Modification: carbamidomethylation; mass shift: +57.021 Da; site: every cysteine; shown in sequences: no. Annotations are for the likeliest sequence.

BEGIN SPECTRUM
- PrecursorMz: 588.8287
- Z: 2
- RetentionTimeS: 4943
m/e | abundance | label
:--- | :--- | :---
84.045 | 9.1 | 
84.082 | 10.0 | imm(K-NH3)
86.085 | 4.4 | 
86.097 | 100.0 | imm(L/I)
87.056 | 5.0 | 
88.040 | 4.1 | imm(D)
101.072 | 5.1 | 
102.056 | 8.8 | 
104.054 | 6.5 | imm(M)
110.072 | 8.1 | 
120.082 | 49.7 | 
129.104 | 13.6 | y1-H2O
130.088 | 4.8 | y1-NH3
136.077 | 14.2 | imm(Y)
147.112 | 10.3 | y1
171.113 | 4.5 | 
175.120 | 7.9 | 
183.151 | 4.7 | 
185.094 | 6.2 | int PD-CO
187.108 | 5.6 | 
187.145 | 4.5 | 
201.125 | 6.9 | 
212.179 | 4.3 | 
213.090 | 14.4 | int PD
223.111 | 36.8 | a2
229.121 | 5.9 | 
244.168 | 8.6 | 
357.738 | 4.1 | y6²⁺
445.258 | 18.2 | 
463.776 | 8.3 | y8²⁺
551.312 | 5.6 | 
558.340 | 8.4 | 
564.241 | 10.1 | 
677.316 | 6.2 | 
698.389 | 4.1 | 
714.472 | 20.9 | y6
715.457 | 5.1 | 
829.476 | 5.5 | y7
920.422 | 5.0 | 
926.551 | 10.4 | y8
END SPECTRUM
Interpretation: SYPDPILLMK (uncertain, 60%)
Precursor neutral mass: 1175.643 Da

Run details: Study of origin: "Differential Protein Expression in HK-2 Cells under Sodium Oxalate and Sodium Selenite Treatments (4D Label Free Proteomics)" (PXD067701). Sample origin: Homo sapiens. Enzymatic digestion was performed using trypsin. Instrument used: Q Exactive. Fragmentation used: HCD.